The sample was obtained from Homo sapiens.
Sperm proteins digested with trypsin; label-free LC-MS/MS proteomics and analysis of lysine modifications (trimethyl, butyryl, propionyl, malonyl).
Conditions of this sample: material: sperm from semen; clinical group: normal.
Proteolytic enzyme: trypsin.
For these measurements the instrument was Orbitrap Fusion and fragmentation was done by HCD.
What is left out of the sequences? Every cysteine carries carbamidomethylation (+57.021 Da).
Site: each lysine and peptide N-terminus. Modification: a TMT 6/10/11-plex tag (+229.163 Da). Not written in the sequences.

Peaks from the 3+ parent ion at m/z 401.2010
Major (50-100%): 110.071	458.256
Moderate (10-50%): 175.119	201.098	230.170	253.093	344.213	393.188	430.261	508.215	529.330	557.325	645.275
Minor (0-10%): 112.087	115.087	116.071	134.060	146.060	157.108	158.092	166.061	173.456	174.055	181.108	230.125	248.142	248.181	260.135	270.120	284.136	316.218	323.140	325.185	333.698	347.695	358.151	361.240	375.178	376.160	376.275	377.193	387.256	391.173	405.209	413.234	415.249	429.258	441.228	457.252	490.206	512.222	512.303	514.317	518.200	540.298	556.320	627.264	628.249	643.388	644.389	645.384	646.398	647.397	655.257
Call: NNVHDW(diox)R (90%)
Elemental formula: C48[13C]4H77N16[15N]O16 | Explained intensity: 81% | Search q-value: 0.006 | Source protein: Acrosin (ACR, P10323) | Neutral mass: 1200.581 Da | Residues the ladder does not order: none
Fragment annotation:
110.071,Imm-H
112.087,Imm-R-NH3
157.108,y1-H2O
158.092,y1-NH3
175.119,y1
230.170,whole tag
253.093,int. HD
316.218,a1
323.140,y4++
344.213,b1
347.695,b4++
375.178,y2-H2O
376.160,y2-NH3
393.188,y2
405.209,b5++
430.261,a2
441.228,b2-NH3
458.256,b2
490.206,y3-H2O
508.215,y3
529.330,a3
540.298,b3-NH3
557.325,b3
627.264,y4-H2O
628.249,y4-NH3
645.275,y4